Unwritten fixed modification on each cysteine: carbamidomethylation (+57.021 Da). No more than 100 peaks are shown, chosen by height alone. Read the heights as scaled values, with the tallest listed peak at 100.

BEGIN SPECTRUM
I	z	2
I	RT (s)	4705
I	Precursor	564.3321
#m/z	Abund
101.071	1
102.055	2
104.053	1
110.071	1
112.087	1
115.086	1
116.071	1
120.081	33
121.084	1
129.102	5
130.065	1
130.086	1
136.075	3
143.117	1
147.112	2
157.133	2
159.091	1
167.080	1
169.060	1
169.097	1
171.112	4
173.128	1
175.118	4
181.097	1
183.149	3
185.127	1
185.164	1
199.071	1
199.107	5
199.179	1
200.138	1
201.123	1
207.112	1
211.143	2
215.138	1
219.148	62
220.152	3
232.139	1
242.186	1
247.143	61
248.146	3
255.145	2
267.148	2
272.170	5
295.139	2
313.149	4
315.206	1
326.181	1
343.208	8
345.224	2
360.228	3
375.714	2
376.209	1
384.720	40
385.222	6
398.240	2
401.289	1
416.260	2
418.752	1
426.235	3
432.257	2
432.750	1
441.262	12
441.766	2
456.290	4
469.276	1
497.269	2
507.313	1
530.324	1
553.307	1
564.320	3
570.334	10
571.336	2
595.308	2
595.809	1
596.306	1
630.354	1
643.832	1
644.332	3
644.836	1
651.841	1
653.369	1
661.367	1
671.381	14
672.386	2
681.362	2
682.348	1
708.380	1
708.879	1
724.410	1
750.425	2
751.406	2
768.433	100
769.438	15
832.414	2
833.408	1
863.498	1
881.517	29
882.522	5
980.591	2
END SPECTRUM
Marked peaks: y1 +R at 175.12 | y2 +P at 272.17 | y3 +A at 343.21 | y4 +I at 456.29 | y5 +N at 570.33 | y6 +T at 671.38 | y7 +P at 768.43 | y7²⁺ at 384.72 | y8 +L at 881.52 | y8²⁺ at 441.26 | y9 +V at 980.59 | b2 +FV at 247.14 | b3 +L at 360.23 | y2-NH3 at 255.15 | y3-NH3 at 326.18 | y5-NH3 at 553.31 | y6-H2O at 653.37 | y7-H2O at 750.43 | y7-NH3 at 751.41 | y7-H2O²⁺ at 375.71 | y7-NH3²⁺ at 376.21 | y8-H2O²⁺ at 432.26 | y8-NH3²⁺ at 432.75 | a2 at 219.15 | internal-IA-CO at 157.13 | internal-AP at 169.10 | internal-PT-CO at 171.11 | internal-PT-H2O at 181.10 | internal-LP-CO at 183.15 | internal-IA at 185.13 | internal-PT at 199.11 | internal-LP at 211.14 | internal-PTN-H2O at 295.14 | internal-PTN at 313.15 | internal-LPTN at 426.24 | internal-PTNIA at 497.27 | immonium R-NH3 at 112.09 | immonium F at 120.08 | immonium F+i at 121.08 | a2+i at 220.15 | b2+i at 248.15 | y7²⁺+i at 385.22 | y8²⁺+i at 441.77 | y5+i at 571.34 | y6+i at 672.39 | y7+i at 769.44 | y8+i at 882.52
Proposed sequence: FVLPTNIAPR (very strong, 99%)
Mods: none
Molecular formula: C53H86N14O13
Error: -0.2 ppm
Explained intensity: 87%
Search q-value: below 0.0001
Source protein: VWFA domain-containing protein (MARPO_0130s0041, A0A2R6W8B6)
Residues the ladder does not order: none

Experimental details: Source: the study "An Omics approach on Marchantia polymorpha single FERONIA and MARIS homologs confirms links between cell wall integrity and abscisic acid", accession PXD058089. The sample was taken from Marchantia polymorpha. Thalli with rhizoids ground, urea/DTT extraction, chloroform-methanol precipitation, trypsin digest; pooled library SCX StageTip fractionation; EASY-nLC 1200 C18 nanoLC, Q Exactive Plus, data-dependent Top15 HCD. Sample details: run type: fraction series; material: thallus with rhizoids; pooled conditions: Tak-1, Tak-2, Mpfer-1, Mpmri-1; extract: strong cation exchange fractionation; fraction: SCX fraction 8. The peptides result from digestion with trypsin. Instrument: Q Exactive Plus (fragmentation by HCD).